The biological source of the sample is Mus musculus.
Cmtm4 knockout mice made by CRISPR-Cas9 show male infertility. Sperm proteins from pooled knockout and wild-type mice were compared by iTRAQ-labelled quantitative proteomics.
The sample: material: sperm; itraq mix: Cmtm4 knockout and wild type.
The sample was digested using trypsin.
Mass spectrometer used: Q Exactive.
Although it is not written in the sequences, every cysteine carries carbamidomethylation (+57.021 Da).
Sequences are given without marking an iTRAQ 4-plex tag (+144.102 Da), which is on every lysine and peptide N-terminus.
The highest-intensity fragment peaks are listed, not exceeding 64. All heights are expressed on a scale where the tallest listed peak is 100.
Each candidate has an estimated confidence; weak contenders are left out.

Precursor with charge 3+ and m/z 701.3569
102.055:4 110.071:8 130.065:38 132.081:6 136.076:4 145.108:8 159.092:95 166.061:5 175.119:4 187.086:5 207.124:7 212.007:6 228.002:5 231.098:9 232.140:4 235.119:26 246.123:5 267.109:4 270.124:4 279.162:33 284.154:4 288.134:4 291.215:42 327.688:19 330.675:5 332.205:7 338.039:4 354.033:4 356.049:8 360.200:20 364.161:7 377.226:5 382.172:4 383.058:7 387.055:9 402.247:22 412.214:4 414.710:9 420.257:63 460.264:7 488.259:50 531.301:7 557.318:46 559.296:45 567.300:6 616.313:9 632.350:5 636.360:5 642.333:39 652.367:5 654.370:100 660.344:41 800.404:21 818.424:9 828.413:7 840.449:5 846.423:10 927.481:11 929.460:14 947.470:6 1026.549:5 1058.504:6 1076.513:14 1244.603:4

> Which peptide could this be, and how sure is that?
SGAQATWTEVSWPHEK
P(correct): 0.99

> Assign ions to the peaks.
* 291.22 = y1
* 420.26 = y2
* 557.32 = y3
* 279.16 = y3 2+
* 654.37 = y4
* 327.69 = y4 2+
* 840.45 = y5
* 927.48 = y6
* 1026.55 = y7
* 232.14 = b1
* 360.20 = b3
* 488.26 = b4
* 559.30 = b5
* 660.34 = b6
* 846.42 = b7
* 947.47 = b8
* 1076.51 = b9
* 402.25 = y2-H2O
* 636.36 = y4-H2O
* 412.21 = y5-NH3 2+
* 642.33 = b6-H2O
* 828.41 = b7-H2O
* 929.46 = b8-H2O
* 1058.50 = b9-H2O
* 1244.60 = b11-H2O
* 332.21 = a3
* 460.26 = a4
* 531.30 = a5
* 632.35 = a6
* 818.42 = a7
* 207.12 = int PH-CO
* 231.10 = int TE
* 235.12 = int PH
* 267.11 = int HE
* 270.12 = int TW-H2O
* 288.13 = int TW
* 364.16 = int PHE
* 102.06 = immonium E
* 110.07 = immonium H
* 159.09 = immonium W
* 145.11 = whole tag

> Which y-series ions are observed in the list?
y1, y2, y3, y4, y5, y6 and y7.

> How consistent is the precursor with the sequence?
The computed m/z is 701.3564; the error is therefore +0.8 ppm.

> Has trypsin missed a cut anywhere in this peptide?
Count: 0.

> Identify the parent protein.
Hemopexin (Hpx, Q91X72), residues 385 to 400.